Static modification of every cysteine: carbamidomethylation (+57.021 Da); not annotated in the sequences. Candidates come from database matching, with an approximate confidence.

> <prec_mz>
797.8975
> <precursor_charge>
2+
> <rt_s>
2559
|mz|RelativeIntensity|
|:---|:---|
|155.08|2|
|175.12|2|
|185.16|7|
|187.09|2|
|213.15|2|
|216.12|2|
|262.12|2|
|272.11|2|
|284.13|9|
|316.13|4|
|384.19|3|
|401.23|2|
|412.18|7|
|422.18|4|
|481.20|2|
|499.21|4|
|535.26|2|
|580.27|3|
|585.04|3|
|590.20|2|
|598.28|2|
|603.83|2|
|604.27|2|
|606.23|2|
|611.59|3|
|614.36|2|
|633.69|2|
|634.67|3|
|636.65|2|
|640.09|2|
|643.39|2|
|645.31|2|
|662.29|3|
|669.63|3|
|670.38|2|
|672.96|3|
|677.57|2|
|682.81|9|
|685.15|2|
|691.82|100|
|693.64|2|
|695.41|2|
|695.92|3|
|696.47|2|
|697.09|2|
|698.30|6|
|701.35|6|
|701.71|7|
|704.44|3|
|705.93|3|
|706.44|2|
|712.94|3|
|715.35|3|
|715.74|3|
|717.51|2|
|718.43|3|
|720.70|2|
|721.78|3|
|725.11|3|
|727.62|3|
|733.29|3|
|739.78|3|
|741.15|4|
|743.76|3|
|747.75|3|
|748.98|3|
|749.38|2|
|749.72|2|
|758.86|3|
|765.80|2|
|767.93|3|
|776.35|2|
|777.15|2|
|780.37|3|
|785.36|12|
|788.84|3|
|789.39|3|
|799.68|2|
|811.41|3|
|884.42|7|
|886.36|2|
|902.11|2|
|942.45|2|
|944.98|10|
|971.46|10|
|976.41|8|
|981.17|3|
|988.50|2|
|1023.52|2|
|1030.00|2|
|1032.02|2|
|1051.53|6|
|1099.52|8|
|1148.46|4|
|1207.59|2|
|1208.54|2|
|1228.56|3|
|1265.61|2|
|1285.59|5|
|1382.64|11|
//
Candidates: {"LVPGEQSVSYICSR": 0.99}
PTMs: only the fixed ones; Formula: C68H111N19O23S; Error: -1.0 ppm; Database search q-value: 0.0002; Protein: Cell-cycle-associated protein kinase GSK, putative (TGME49_265330, A0A125YY77); Position in protein: 202-215; Species: Toxoplasma gondii; Neutral mass: 1593.780 Da
Peak identities: 155.08 is internal PG; 175.12 is y1; 185.16 is a2; 284.13 is internal PGE; 412.18 is internal PGEQ; 422.18 is y3; 499.21 is internal PGEQS; 535.26 is y4; 598.28 is internal PGEQSV; 691.82 is y12²⁺; 785.36 is y6; 789.39 is p-NH3²⁺; 971.46 is y8; 1099.52 is y9; 1228.56 is y10; 1285.59 is y11; 1382.64 is y12

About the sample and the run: The sample analysed here came from Toxoplasma gondii ME49. Digested with trypsin.